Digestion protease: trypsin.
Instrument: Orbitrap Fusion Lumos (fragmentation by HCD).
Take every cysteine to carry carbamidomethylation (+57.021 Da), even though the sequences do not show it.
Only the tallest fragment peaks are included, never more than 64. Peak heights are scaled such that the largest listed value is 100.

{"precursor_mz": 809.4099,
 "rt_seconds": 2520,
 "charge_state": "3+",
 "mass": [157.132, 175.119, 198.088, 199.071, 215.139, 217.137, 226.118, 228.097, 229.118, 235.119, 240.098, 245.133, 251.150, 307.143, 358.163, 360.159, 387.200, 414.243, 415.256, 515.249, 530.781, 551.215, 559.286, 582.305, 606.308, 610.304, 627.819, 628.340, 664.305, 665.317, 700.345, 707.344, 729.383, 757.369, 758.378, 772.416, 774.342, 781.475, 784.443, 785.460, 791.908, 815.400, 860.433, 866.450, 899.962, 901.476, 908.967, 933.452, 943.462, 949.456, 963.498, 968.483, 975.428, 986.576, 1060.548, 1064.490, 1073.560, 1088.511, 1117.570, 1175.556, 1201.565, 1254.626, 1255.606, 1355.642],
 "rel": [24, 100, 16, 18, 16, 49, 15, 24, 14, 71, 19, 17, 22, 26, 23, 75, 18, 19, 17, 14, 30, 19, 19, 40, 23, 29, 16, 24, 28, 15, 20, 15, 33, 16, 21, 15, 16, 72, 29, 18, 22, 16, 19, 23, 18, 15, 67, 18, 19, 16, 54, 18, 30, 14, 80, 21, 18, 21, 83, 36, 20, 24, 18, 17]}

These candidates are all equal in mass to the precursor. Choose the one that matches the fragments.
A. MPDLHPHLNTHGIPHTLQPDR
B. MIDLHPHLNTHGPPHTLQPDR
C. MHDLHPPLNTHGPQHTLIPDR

B, namely MIDLHPHLNTHGPPHTLQPDR. b and y ions matched: 7 for A, 20 for B and 2 for C.

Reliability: very strong
Ions assigned: 175.119 y1 +R, 387.200 y3 +PD, 515.249 y4 +Q, 628.340 y5 +L, 729.383 y6 +T, 866.450 y7 +H, 963.498 y8 +P, 1060.548 y9 +P, 530.781 y9^2+, 1117.570 y10 +G, 559.286 y10^2+, 1254.626 y11 +H, 627.819 y11^2+, 791.908 y14^2+ +LNT, 860.433 y15^2+ +H, 908.967 y16^2+ +P, 245.133 b2 +MI, 360.159 b3 +D, 610.304 b5 +LH, 707.344 b6 +P, 899.962 y16-H2O^2+, 968.483 y17-H2O^2+, 217.137 a2, 582.305 a5, 215.139 int. TL, 226.118 int. QP, 229.118 int. ID, 235.119 int. HP, 251.150 int. LH